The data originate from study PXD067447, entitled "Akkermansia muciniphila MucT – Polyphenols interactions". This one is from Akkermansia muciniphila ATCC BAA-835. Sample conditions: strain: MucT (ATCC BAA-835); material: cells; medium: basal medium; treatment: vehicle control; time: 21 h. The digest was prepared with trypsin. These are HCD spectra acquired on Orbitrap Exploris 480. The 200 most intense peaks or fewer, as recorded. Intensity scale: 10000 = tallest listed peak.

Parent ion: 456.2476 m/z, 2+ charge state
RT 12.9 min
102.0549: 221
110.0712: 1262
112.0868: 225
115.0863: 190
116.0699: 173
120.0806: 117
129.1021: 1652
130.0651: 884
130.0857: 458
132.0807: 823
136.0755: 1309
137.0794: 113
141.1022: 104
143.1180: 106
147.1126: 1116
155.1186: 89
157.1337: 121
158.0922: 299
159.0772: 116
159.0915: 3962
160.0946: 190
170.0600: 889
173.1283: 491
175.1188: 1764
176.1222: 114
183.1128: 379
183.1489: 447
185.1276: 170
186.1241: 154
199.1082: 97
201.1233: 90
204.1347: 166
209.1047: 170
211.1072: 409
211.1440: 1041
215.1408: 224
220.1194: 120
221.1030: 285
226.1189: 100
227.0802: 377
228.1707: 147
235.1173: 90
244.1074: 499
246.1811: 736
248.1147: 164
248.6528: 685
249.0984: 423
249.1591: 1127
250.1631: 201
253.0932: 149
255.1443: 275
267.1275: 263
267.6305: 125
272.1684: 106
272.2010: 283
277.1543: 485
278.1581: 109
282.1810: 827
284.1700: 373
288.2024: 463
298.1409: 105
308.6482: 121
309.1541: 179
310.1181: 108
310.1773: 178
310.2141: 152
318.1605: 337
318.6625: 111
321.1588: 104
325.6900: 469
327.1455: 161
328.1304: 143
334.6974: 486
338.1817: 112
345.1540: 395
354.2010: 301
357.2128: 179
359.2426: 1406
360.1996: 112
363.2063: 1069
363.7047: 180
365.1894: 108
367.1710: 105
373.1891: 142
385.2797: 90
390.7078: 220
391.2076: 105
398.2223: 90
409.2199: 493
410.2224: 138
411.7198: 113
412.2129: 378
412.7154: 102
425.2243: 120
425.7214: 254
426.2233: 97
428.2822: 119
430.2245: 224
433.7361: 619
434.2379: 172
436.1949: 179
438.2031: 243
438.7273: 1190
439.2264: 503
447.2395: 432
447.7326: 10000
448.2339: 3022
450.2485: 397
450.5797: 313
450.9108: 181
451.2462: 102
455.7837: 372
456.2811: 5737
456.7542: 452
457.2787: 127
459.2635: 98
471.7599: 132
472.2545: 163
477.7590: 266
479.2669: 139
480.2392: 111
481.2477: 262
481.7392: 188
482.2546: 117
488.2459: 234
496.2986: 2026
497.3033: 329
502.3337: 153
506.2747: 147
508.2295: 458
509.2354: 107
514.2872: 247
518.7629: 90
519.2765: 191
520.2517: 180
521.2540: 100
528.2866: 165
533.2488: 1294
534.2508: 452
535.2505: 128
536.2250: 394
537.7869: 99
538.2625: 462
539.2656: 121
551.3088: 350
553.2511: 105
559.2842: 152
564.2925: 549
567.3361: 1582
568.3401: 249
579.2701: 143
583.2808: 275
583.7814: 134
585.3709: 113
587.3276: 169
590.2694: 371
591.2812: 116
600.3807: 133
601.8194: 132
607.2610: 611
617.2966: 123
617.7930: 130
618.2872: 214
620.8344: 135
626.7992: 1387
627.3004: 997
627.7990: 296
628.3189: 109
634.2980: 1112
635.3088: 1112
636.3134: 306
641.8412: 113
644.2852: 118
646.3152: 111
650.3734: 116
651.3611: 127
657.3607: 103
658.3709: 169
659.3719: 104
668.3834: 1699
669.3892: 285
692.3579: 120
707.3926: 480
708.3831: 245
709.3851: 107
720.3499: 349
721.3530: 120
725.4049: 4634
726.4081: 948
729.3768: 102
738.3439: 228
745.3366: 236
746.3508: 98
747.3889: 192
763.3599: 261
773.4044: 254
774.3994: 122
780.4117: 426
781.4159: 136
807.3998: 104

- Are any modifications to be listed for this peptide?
  No, none.

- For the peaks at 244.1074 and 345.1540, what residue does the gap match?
  The residue mass of threonine (T) is 101.0477, which matches the gap of 101.0466.

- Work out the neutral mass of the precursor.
  910.481 Da, i.e. (m/z − 1.00728) × 2.

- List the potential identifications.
  WGTAHALR
ID confidence: 99%

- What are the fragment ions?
  447.7326 precursor-NH3^2+, 725.4049 y7, 159.0915 imm. W, 448.2339 precursor-NH3^2+ 13C, 496.2986 y4, 175.1188 y1, 668.3834 y6, 567.3361 y5, 359.2426 y3, 110.0712 imm. H, 363.2063 y7^2+, 726.4081 y7 13C, 248.6528 y4^2+, 244.1074 b2, 334.6974 y6^2+, 707.3926 y7-H2O, 325.6900 y6-H2O^2+, 288.2024 y2, 447.2395 precursor-H2O^2+, 345.1540 b3, 284.1700 y5^2+, 497.3033 y4 13C, 354.2010 y7-H2O^2+, 158.0922 y1-NH3, 669.3892 y6 13C, 568.3401 y5 13C, 708.3831 y7-NH3, 112.0868 imm. R-NH3, 160.0946 imm. W 13C, 363.7047 y7^2+ 13C, 209.1047 internal AH, 185.1276 internal AL, 327.1455 b3-H2O, 479.2669 y4-NH3, 651.3611 y6-NH3, 157.1337 internal AL-CO, 650.3734 y6-H2O, 159.0772 internal GT, 176.1222 y1 13C, 709.3851 y7-NH3 13C, 553.2511 b5, 367.1710 internal GTAH

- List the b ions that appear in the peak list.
  b2, b3 and b5.

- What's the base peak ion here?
  m/z 447.7326 represents precursor-NH3^2+, namely the whole peptide after loss of ammonia.

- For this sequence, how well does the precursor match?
  m/z calculated: 456.2459. Resulting error: +3.6 ppm.

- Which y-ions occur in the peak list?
  y1, y2, y3, y4, y5, y6 and y7.